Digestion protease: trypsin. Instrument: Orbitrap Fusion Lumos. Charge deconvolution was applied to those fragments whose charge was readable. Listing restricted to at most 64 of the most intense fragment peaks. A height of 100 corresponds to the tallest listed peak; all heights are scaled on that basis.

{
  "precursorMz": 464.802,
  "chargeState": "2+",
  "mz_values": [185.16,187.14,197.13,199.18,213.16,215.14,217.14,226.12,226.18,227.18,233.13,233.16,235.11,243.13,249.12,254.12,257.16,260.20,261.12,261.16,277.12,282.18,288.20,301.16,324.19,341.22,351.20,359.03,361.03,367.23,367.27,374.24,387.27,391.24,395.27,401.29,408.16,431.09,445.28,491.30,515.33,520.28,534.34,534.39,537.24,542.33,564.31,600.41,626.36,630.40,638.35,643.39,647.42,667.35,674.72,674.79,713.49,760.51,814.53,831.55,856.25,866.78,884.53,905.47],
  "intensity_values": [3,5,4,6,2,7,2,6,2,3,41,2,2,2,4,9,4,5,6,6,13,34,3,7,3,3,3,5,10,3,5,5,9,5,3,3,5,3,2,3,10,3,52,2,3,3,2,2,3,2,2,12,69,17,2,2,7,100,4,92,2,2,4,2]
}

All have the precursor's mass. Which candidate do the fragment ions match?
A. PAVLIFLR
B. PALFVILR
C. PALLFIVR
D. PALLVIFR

C, PALLFIVR. b and y ions matched in the spectrum: 3 for A, 6 for B, 8 for C and 6 for D.

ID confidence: 0.99
Explained peaks: 387.27 y3, 534.34 y4, 647.42 y5, 760.51 y6, 831.55 y7, 282.18 b3, 395.27 b4, 542.33 b5, 257.16 y2-NH3, 630.40 y5-NH3, 367.27 a4, 185.16 internal IV-CO, 199.18 internal LL-CO, 213.16 internal IV, 227.18 internal LL, 233.16 internal LF-CO, 261.16 internal LF, 374.24 internal LLF, 445.28 internal ALLF